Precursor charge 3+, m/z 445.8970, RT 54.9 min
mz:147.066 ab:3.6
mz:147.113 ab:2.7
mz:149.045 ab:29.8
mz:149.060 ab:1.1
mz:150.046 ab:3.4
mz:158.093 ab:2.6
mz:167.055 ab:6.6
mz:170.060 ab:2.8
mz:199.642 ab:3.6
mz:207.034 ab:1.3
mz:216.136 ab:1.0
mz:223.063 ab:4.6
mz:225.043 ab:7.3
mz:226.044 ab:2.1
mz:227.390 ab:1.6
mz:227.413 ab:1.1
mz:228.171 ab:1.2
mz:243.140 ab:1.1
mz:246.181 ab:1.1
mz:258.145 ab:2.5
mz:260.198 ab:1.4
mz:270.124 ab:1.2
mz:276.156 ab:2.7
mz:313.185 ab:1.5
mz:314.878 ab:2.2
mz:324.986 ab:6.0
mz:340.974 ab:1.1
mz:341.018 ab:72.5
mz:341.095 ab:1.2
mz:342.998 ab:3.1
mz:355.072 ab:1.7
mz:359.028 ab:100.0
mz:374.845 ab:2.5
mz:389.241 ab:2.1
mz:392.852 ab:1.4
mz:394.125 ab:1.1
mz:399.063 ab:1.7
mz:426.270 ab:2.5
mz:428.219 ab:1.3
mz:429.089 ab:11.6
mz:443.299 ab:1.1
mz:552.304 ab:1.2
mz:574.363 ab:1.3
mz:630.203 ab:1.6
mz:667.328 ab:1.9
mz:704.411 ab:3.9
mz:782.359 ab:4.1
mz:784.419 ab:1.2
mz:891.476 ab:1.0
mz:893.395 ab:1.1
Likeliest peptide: KSPIQDDYIEK
Estimated confidence: very likely
Modifications: none
Molecular formula: C59H94N14O21
Monoisotopic mass: 1334.6718 Da
Share of listed intensity explained: 7%
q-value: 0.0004
Source protein: UDP-glucose 6-dehydrogenase (cps2K, Q9ZIH8)
Taxon: Streptococcus pneumoniae
Fragment matches: 147.113: y1, 276.156: y2, 389.241: y3, 552.304: y4, 667.328: y5, 782.359: y6, 216.136: b2, 313.185: b3, 426.270: b4, 258.145: y2-H2O, 893.395: y7-NH3

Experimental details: Organism: Streptococcus pneumoniae D39. Experimental condition: strain: D39; material: cell lysate; medium: C+Y medium; time: exponential phase (OD600 0.2); extract: GFP-Trap pull-down. The protein sample was treated with trypsin for digestion. The instrument in this experiment was Orbitrap Exploris 480.